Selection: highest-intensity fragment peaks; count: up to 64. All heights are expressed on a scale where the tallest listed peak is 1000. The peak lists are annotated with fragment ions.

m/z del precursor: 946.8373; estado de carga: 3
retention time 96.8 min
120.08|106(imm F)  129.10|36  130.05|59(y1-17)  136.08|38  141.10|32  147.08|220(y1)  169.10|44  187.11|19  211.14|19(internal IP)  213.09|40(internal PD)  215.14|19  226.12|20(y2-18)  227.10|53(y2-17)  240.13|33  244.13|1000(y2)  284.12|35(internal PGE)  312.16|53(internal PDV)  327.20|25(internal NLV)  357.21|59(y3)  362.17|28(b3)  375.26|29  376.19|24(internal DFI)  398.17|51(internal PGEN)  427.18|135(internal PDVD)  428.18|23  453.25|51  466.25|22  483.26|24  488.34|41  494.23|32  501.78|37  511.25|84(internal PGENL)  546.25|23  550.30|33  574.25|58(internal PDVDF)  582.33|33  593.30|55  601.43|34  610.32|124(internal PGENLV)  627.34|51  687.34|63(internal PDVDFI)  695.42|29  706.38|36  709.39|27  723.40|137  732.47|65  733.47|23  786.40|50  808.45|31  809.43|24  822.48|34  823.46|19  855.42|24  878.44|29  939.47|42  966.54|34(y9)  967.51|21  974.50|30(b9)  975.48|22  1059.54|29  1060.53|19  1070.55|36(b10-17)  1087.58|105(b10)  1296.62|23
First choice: VFDVKEANAIPDVDFIVPGENLVIPQ
Confidence in the match: good
Elemental formula: C131H204N30O40
Calculated mass: 2837.4851 Da
Organism: Marchantia polymorpha
Observed mass: 2837.490 Da
Termini: one end was not made by the enzyme

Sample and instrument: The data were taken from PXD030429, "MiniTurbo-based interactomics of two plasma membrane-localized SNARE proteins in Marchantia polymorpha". Sample species: Marchantia polymorpha. Cleavage enzyme: trypsin. Instrument = Q Exactive; fragmentation = HCD.